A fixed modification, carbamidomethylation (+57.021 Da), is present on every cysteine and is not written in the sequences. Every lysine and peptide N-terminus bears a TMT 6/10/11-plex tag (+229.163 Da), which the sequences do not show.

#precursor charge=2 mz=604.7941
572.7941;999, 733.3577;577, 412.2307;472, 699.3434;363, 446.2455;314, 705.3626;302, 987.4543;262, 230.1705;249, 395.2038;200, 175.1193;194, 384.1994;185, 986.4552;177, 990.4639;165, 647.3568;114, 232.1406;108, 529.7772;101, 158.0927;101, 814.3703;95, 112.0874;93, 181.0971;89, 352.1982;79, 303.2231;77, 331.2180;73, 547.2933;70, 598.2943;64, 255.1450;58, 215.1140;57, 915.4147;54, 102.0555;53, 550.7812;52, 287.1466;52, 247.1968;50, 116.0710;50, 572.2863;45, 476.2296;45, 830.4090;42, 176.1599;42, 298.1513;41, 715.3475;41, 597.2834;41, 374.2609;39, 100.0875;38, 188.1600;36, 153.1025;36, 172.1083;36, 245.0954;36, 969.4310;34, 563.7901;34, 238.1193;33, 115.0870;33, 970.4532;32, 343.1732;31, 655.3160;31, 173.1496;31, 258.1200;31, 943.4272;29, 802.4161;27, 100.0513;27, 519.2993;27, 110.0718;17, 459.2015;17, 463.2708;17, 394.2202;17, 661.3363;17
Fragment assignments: 175.1193 is y1+; 232.1406 is y2+; 476.2296 is y4+; 331.2180 is b1+; 446.2455 is b2+; 547.2933 is b3+; 733.3577 is b5+; 830.4090 is b6+; 158.0927 is y1-NH3+; 215.1140 is y2-NH3+; 412.2307 is y4-CH4SO+; 459.2015 is y4-NH3+; 598.2943 is y6-CH4SO+; 699.3434 is y7-CH4SO+; 814.3703 is y8-CH4SO+; 715.3475 is b5-H2O+; 303.2231 is a1+; 519.2993 is a3+; 705.3626 is a5+; 802.4161 is a6+; 572.7941 is parent-CH4SO++; 102.0555 is imm. E; 112.0874 is imm. R-NH3; 230.1705 is intact tag
Best hit: TDTGEPM(+15.99)GR, probability 0.99
PTMs: oxidation on M7; Intensity explained: 64%; Source protein: Heat shock protein HSP 90-alpha (Hsp90aa1, P07901); Protein positions: 174-182; Precursor neutral mass: 1207.574 Da; Stretches of unproven order: G4-E5

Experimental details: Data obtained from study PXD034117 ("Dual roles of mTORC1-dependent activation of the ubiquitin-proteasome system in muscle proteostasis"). The specimen is from Mus musculus. Sample conditions: material: skeletal muscle. enzyme=trypsin. Instrument used: Q Exactive HF.